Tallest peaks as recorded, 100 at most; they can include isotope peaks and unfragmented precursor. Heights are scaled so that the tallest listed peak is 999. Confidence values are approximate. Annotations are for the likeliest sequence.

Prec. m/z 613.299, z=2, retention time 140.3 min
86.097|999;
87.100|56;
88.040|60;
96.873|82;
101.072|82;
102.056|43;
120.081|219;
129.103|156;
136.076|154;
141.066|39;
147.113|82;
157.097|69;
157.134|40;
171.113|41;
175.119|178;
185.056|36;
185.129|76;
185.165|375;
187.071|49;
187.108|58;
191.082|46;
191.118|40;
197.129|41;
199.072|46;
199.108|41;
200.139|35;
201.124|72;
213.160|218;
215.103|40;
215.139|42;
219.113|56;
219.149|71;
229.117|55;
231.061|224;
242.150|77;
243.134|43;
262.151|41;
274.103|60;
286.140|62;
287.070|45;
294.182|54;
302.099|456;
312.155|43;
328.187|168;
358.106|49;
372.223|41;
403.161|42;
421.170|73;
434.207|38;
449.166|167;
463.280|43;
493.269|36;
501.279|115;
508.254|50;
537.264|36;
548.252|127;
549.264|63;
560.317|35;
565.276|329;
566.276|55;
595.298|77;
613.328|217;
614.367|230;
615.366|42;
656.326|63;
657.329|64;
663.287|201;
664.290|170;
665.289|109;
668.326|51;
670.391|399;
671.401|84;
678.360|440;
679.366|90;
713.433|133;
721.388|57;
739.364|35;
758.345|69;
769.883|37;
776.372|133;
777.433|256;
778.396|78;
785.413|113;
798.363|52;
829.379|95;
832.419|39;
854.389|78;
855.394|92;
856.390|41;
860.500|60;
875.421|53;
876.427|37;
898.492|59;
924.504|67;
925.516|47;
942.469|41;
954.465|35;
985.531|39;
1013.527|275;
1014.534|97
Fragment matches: 175.119 y1 +R; 262.151 y2 +S; 508.254 y4 +M[+15.9949]V; 565.276 y5 +G; 678.360 y6 +L; 777.433 y7 +V; 924.504 y8 +F; 231.061 b2 +DD; 302.099 b3 +A; 449.166 b4 +F; 501.279 y5-CH4SO; 548.252 y5-NH3; 614.367 y6-CH4SO; 713.433 y7-CH4SO; 860.500 y8-CH4SO; 88.040 a1; 274.103 a3; 421.170 a4; 86.097 imm. L/I; 120.081 imm. F; 87.100 imm. L/I M+1; 566.276 y5 M+1; 615.366 y6-CH4SO M+1; 679.366 y6 M+1; 925.516 y8 M+1
Potential peptides:
1. DDAFVLGM[+15.9949]VSR (99%)
Modified residues: oxidation on M8
Molecular formula: C52H84N14O18S
Matched intensity: 43%
Cleavages seen: 8 of 10
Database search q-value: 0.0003
Another precursor seems to contribute: IVDLDPTSPLR (2+), giving 213.160 b2; 328.187 b3; 670.391 y6; 785.413 y7; 1013.527 y9

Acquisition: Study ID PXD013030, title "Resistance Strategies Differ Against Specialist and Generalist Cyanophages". Experimental condition: organism: Synechococcus; treatment: cyanophage infection. For digestion, trypsin was used. MS instrument: Q Exactive | fragmentation: HCD.